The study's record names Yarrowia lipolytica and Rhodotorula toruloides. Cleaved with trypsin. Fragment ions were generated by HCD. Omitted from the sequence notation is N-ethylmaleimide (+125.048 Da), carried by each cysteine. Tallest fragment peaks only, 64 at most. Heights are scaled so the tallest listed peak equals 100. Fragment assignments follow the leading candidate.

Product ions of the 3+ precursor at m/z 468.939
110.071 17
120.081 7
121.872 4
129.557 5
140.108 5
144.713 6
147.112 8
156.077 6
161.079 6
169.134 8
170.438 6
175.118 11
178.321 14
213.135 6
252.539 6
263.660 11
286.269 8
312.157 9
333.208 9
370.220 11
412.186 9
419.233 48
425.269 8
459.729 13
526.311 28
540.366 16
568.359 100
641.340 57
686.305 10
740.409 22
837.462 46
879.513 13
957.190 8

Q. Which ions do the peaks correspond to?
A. 175.118: y1+ +R | 425.269: y3+ +HI | 213.135: y3++ | 526.311: y4+ +T | 263.660: y4++ | 641.340: y5+ +D | 740.409: y6+ +V | 837.462: y7+ +P | 419.233: y7++ | 370.220: b3+ +NRV | 568.359: b5+ +VV | 333.208: b6++ +P | 879.513: b8+ +VD | 540.366: a5+ | 312.157: internal PVD | 110.071: imm(H)

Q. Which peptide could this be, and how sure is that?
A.
- NRVVVPVDTHIR	secure